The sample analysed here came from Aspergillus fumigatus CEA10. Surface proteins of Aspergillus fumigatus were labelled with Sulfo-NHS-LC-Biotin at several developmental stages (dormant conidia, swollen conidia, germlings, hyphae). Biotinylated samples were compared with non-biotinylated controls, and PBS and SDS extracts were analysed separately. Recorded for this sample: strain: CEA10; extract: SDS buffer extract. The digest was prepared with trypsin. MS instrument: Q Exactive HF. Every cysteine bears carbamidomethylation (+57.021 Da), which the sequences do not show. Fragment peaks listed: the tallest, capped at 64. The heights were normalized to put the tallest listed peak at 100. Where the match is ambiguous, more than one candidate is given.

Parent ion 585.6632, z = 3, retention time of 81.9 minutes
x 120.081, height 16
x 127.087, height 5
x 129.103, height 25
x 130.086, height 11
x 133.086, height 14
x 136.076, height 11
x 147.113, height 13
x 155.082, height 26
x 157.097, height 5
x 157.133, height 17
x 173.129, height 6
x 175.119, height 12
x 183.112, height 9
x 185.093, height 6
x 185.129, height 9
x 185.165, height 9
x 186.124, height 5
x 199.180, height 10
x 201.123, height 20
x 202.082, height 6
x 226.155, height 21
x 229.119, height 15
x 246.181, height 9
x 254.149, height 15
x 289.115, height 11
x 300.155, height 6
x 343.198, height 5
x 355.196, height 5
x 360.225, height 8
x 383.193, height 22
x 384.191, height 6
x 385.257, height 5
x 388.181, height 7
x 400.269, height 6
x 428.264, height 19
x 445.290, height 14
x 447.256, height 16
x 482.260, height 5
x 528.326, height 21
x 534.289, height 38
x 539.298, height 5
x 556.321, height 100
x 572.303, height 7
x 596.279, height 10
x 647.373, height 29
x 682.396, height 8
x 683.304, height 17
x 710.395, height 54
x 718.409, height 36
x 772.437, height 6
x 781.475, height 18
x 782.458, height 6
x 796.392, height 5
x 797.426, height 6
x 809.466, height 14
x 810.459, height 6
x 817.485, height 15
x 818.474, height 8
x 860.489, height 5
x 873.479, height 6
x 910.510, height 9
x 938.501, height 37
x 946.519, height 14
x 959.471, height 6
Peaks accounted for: y1 = 147.113, y2 = 246.181, y3 = 360.225, y4 = 447.256, y5 = 534.289, y6 = 647.373, y7 = 718.409, y8 = 817.485, y9 = 946.519, b4 = 428.264, b5 = 556.321, b7 = 710.395, b8 = 809.466, b9 = 938.501, y1-18 = 129.103, y1-17 = 130.086, y3-17 = 343.198, b5-17 = 539.298, a4 = 400.269, a5 = 528.326, a7 = 682.396, a9 = 910.510, internal PG-28 = 127.087, internal PG = 155.082, internal GV = 157.097, internal AI-28 = 157.133, internal VT-28 = 173.129, internal VT-18 = 183.112, internal AI = 185.129, internal VT = 201.123, internal SN = 202.082, internal VE = 229.119, internal PGV = 254.149, internal SSN = 289.115, internal EVA = 300.155, internal PGVE = 383.193, internal SSNV = 388.181, internal PGVEV = 482.260
ID: RVTAQPGVEVAISSNVK - 99%
Modified residues: none; Precursor mass error: -0.5 ppm; Share of listed intensity explained: 74%; Backbone bonds with an ion: 12 of 16; Protein's organism: Aspergillus fumigatus; Order taken from the database: R1-A4, P6-G7